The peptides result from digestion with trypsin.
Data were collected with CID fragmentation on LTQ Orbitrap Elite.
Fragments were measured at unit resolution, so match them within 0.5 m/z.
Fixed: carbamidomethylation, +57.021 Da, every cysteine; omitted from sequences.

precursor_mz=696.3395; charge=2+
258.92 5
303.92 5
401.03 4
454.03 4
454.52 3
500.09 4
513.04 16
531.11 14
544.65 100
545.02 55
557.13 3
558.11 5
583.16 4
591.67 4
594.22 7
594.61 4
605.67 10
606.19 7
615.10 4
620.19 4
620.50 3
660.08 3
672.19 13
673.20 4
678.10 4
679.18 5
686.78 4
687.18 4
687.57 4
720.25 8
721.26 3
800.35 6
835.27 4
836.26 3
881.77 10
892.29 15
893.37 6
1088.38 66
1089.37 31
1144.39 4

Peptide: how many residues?
The peptide has 14 residues.

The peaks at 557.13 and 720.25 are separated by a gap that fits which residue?
gap=163.12; residue=tyrosine (Y); residue mass=163.06

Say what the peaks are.
  558.11 y5
  615.10 y6 +G
  672.19 y7 +G
  835.27 y8 +Y
  892.29 y9 +G
  1088.38 y11 +PV
  544.65 y11 2+
  594.22 y12 2+ +V
  303.92 b3 +FGV
  401.03 b4 +P
  500.09 b5 +V
  557.13 b6 +G
  720.25 b7 +Y
  605.67 b13 2+
  687.18 prec-H2O 2+
  673.20 y7 isotope
  721.26 b7 isotope
  893.37 y9 isotope
  1089.37 y11 isotope

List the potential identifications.
FGVPVGYGGPHAAY
How sure: 0.99
Not ruled out: nothing close

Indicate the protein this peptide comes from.
Glycine dehydrogenase (decarboxylating) (gcvP, B5ZQP8, Rhizobium leguminosarum), residues 276 to 289 (shared; other genes: 1).

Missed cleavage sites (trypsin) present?
No site was missed.

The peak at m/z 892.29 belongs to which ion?
m/z 892.29 is due to y9, that is, the last 9 residues (GYGGPHAAY), charge 1+.

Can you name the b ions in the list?
b3, b4, b5, b6, b7 and b13.